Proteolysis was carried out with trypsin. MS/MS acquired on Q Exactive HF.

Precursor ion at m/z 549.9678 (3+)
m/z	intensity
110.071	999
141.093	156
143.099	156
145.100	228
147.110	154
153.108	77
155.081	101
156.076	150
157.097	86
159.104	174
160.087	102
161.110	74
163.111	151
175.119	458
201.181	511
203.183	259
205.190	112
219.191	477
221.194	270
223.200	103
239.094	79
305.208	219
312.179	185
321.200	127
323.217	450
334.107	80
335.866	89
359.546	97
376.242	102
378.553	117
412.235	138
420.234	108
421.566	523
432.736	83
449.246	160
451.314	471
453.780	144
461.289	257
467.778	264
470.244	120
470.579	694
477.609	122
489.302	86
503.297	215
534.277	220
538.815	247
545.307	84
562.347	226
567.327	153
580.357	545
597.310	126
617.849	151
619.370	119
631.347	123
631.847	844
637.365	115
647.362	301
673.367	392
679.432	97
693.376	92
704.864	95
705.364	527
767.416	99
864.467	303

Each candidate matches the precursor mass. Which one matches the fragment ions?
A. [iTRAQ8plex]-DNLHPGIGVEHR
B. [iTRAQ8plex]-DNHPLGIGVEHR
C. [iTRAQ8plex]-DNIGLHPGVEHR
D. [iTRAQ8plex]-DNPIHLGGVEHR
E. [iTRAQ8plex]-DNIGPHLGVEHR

Answer: A
Ion matches (b and y): 9 for A, 6 for B, 6 for C, 7 for D and 6 for E.

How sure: very strong
What each peak is:
H immonium 110.07
y1 175.12
y2 312.18
b1 420.23
y8 2+ 432.74
b2 534.28
y5 597.31
a3 619.37
b3 647.36
y6-NH3 693.38
y7 767.42
y8 864.47